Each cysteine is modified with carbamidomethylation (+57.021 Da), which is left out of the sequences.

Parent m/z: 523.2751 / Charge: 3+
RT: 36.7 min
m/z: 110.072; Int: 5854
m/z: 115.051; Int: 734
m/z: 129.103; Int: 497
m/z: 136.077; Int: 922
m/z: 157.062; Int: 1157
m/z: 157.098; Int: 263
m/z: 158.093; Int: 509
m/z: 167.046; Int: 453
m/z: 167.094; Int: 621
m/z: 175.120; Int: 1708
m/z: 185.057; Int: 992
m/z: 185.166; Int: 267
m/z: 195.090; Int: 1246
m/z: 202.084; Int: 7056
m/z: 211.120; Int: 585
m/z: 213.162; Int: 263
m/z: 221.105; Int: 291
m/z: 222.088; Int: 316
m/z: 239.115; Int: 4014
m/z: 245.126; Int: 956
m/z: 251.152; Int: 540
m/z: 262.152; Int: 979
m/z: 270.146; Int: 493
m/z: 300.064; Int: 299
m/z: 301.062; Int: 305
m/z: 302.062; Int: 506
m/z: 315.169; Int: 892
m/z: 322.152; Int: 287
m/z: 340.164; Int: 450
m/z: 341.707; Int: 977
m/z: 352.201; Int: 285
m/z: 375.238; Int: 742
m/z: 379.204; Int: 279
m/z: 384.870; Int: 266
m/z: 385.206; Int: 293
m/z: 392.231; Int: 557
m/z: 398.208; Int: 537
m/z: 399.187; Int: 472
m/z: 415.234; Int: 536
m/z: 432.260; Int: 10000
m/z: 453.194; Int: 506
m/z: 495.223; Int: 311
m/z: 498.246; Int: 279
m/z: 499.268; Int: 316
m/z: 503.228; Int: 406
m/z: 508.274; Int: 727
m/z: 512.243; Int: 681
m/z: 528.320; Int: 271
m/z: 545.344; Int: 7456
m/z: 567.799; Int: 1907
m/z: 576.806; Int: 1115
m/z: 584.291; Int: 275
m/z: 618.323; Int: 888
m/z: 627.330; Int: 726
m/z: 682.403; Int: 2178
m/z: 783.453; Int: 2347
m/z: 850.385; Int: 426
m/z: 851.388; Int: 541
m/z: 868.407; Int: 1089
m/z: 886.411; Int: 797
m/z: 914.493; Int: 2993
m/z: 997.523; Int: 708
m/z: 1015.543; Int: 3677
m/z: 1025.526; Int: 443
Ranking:
1. SNLTHTMTHLGISR	99%
Mods: none | Elemental formula: C65H110N22O21S | Precursor mass error: +6.2 ppm | Intensity explained: 84% | Measured neutral mass: 1566.803 Da
Peak annotations:
m/z: 110.072; Int: 5854 imm. H
m/z: 115.051; Int: 734 n/a
m/z: 129.103; Int: 497 n/a
m/z: 136.077; Int: 922 n/a
m/z: 157.062; Int: 1157 n/a
m/z: 157.098; Int: 263 n/a
m/z: 158.093; Int: 509 y1-NH3
m/z: 167.046; Int: 453 n/a
m/z: 167.094; Int: 621 n/a
m/z: 175.120; Int: 1708 y1
m/z: 185.057; Int: 992 b2-NH3
m/z: 185.166; Int: 267 n/a
m/z: 195.090; Int: 1246 n/a
m/z: 202.084; Int: 7056 b2
m/z: 211.120; Int: 585 internal TH-CO
m/z: 213.162; Int: 263 n/a
m/z: 221.105; Int: 291 internal TH-H2O
m/z: 222.088; Int: 316 n/a
m/z: 239.115; Int: 4014 internal TH
m/z: 245.126; Int: 956 y2-NH3
m/z: 251.152; Int: 540 internal HL
m/z: 262.152; Int: 979 y2
m/z: 270.146; Int: 493 n/a
m/z: 300.064; Int: 299 n/a
m/z: 301.062; Int: 305 n/a
m/z: 302.062; Int: 506 n/a
m/z: 315.169; Int: 892 b3
m/z: 322.152; Int: 287 internal THT-H2O
m/z: 340.164; Int: 450 internal THT
m/z: 341.707; Int: 977 y6^2
m/z: 352.201; Int: 285 internal LTH
m/z: 375.238; Int: 742 y3
m/z: 379.204; Int: 279 n/a
m/z: 384.870; Int: 266 n/a
m/z: 385.206; Int: 293 n/a
m/z: 392.231; Int: 557 y7^2
m/z: 398.208; Int: 537 b4-H2O
m/z: 399.187; Int: 472 b4-NH3
m/z: 415.234; Int: 536 y4-NH3
m/z: 432.260; Int: 10000 y4
m/z: 453.194; Int: 506 n/a
m/z: 495.223; Int: 311 n/a
m/z: 498.246; Int: 279 n/a
m/z: 499.268; Int: 316 y9-H2O^2
m/z: 503.228; Int: 406 n/a
m/z: 508.274; Int: 727 y9^2
m/z: 512.243; Int: 681 b9^2
m/z: 528.320; Int: 271 y5-NH3
m/z: 545.344; Int: 7456 y5
m/z: 567.799; Int: 1907 y10-H2O^2
m/z: 576.806; Int: 1115 y10^2
m/z: 584.291; Int: 275 n/a
m/z: 618.323; Int: 888 y11-H2O^2
m/z: 627.330; Int: 726 y11^2
m/z: 682.403; Int: 2178 y6
m/z: 783.453; Int: 2347 y7
m/z: 850.385; Int: 426 n/a
m/z: 851.388; Int: 541 n/a
m/z: 868.407; Int: 1089 b8-H2O
m/z: 886.411; Int: 797 b8
m/z: 914.493; Int: 2993 y8
m/z: 997.523; Int: 708 y9-H2O
m/z: 1015.543; Int: 3677 y9
m/z: 1025.526; Int: 443 n/a

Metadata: Taxonomy: Homo sapiens. Acquired with HCD fragmentation.